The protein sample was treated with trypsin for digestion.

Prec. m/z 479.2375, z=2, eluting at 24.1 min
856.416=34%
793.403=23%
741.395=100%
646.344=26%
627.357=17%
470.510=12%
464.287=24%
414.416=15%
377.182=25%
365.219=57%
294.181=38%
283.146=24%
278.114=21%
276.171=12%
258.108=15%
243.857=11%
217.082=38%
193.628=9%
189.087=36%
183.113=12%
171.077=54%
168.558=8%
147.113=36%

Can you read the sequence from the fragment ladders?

The neutral mass calculated from the precursor m/z 479.2375 and charge 2+ is 956.460 Da.

Reading from the C-terminal end, the y series starts at water plus a proton (19.018):
y1 147.113: +128.095 = K
y2 294.181: +147.068 = F
y3 365.219: +71.038 = A
y4 464.287: +99.068 = V
y6 741.395: +277.108 = a gap that may be N + Y (this step gives no order)
y7 856.416: +115.021 = D
Going from the last y ion to the whole peptide (MH+): 101.05 = T

Putting the steps together: TD[277.108]VAFK. This is not a full sequence.

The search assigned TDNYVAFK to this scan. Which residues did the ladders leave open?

- NY: calculated 277.106, observed 277.108
Peptide mass: 956.460 Da (calculated).

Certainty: high
Annotated peaks: 147.113 = y1, 189.087 = a2, 217.082 = b2, 276.171 = y2-H2O, 278.114 = int(NY), 294.181 = y2, 365.219 = y3, 377.182 = int(NYV), 464.287 = y4, 741.395 = y6, 856.416 = y7